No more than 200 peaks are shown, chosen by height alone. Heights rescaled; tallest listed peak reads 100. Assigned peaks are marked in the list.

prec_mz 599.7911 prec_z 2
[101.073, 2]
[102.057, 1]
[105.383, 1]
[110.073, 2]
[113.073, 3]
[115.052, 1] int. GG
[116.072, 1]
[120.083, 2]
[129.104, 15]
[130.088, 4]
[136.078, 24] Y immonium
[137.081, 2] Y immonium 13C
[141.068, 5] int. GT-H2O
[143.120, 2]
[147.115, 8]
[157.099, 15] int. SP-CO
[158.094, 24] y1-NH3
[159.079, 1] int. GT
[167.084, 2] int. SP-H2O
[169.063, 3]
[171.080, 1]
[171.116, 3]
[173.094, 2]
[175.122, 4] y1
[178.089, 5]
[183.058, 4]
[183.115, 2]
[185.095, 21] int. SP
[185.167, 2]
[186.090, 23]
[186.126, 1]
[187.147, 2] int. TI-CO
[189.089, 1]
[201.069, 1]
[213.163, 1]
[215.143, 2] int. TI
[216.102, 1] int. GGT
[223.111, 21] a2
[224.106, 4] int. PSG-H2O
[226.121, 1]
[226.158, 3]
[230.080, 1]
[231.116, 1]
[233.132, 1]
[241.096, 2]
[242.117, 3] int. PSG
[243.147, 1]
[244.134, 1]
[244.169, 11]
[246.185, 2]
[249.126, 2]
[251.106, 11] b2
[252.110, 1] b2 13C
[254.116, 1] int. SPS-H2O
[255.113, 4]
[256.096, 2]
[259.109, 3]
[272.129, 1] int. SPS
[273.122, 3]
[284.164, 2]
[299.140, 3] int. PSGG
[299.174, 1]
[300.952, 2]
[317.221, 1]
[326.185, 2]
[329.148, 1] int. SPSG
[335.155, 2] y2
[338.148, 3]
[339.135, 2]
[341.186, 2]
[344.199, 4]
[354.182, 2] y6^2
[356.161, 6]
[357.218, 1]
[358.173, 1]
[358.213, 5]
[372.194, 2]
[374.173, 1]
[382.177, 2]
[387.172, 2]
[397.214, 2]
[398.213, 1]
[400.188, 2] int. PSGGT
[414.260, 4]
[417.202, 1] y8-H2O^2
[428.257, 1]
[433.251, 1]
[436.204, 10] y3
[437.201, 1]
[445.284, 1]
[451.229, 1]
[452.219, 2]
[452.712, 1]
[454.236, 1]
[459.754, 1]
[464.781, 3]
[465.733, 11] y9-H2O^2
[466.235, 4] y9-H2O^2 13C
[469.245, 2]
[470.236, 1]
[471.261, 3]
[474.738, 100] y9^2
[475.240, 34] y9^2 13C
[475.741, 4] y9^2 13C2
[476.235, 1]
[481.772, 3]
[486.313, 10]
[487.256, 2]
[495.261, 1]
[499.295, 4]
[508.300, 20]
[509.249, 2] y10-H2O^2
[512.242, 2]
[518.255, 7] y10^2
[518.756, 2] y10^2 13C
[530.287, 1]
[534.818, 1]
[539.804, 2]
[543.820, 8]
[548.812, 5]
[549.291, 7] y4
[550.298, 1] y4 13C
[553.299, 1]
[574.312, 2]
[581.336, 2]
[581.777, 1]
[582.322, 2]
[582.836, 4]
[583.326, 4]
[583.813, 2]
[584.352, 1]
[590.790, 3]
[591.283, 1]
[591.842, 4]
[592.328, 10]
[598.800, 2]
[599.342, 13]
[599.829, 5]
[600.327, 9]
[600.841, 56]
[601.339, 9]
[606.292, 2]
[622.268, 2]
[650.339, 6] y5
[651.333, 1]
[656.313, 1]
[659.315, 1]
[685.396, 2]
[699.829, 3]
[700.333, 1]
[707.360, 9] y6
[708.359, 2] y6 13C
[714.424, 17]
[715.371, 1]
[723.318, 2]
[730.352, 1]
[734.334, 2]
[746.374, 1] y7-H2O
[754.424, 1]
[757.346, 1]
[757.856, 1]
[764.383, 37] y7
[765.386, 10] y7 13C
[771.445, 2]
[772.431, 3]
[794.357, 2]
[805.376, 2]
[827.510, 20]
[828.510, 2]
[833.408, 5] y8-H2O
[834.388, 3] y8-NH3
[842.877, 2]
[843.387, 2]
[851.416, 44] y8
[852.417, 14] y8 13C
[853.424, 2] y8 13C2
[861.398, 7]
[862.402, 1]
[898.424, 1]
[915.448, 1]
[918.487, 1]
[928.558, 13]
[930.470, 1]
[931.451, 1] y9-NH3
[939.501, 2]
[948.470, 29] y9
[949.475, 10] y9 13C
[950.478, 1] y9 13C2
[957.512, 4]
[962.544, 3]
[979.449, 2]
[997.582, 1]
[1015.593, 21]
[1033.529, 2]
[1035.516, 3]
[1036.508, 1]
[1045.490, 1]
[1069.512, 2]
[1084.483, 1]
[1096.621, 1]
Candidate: YSPSGGTITC(+57.02)R, 0.99
Chemical formula: C49H79N15O18S | Calculated monoisotopic mass: 1197.5448 Da | Intensity explained: 49% | Cleavages seen: 10 of 10 | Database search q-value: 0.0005 | Organism: Carnobacterium maltaromaticum | Measured neutral mass: 1197.568 Da | Order not shown by the fragments: none

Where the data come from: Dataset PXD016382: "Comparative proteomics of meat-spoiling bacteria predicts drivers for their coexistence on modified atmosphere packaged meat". Recorded for this sample: material: bacterial cells; medium: meat simulation medium; time: exponential growth phase. The digestion used trypsin. Note that the data were acquired on Q Exactive HF-X with HCD fragmentation.